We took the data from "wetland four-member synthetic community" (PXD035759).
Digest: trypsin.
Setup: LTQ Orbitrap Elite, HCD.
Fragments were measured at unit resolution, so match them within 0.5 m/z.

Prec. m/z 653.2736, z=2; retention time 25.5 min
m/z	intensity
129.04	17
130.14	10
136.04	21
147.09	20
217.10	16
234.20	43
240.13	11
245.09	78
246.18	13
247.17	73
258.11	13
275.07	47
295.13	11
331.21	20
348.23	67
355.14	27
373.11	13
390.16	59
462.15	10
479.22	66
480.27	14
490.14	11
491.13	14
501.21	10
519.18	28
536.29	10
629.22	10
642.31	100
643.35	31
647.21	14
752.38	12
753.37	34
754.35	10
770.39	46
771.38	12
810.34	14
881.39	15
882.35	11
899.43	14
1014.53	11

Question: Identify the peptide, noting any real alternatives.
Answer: QYDEQYMNSK
Chance of being right: 0.99

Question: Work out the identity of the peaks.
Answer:
y1-H2O	129.04
imm. Y	136.04
y1	147.09
y2-NH3	217.10
y2	234.20
b2-NH3	275.07
y3-NH3	331.21
y3	348.23
b3-NH3	390.16
y4-NH3	462.15
y4	479.22
y4 isotope	480.27
b4-NH3	519.18
b4	536.29
y5	642.31
y5 isotope	643.35
b5-NH3	647.21
y6-H2O	752.38
y6-NH3	753.37
y6-NH3 isotope	754.35
y6	770.39
y6 isotope	771.38
b6-NH3	810.34
y7-H2O	881.39
y7-H2O isotope	882.35
y7	899.43
y8	1014.53

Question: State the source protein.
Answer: UvrD-like helicase ATP-binding domain-containing protein (Ccel_1050, B8I9F0, Ruminiclostridium cellulolyticum), residues 54 to 63.

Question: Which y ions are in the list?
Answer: y1, y2, y3, y4, y5, y6, y7 and y8.